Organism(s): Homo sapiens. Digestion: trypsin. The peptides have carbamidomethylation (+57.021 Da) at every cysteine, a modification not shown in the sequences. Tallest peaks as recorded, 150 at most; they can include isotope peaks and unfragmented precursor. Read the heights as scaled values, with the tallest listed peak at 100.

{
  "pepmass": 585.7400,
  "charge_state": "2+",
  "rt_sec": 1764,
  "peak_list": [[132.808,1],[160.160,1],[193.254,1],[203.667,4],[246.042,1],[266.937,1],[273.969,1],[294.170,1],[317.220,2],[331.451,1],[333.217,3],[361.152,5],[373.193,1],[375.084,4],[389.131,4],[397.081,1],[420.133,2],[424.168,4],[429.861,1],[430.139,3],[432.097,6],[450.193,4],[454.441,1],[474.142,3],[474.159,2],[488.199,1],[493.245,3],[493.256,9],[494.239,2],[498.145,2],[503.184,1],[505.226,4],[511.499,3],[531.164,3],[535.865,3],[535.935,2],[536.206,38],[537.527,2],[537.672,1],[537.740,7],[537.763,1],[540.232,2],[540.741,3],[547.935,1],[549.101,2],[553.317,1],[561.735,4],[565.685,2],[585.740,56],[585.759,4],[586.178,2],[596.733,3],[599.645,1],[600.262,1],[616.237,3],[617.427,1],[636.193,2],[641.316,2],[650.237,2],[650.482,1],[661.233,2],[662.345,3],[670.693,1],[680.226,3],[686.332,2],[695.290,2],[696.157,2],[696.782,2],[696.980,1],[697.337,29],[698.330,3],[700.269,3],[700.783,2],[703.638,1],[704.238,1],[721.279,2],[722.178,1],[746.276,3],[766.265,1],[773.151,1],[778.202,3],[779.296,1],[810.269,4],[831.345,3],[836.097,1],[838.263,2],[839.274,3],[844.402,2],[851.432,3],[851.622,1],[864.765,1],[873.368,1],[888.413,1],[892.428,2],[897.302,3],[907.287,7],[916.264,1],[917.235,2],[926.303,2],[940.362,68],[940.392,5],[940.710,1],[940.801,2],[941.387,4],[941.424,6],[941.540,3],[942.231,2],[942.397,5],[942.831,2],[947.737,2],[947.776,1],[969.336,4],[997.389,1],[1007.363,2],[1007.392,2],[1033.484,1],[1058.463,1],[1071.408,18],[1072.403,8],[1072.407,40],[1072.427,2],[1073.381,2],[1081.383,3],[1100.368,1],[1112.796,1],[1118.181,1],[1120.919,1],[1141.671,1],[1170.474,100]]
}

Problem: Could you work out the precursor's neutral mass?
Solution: By the relation M = (m/z − 1.00728) × 2, M is 1169.465 Da.

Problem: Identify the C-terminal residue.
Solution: K, that is, lysine.

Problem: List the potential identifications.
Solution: VMY(ph)GFCSVK (0.99)

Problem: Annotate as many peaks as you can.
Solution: 333.217: y3+; 432.097: int(MY(ph)G); 474.142: b3+; 493.245: y4+; 531.164: b4+; 536.206: y8++; 585.740: p++; 697.337: y6+; 810.269: a6+; 838.263: b6+; 907.287: b7-H2O+; 940.362: y7+; 1071.408: y8+; 1072.403: y8+ isotope; 1170.474: p+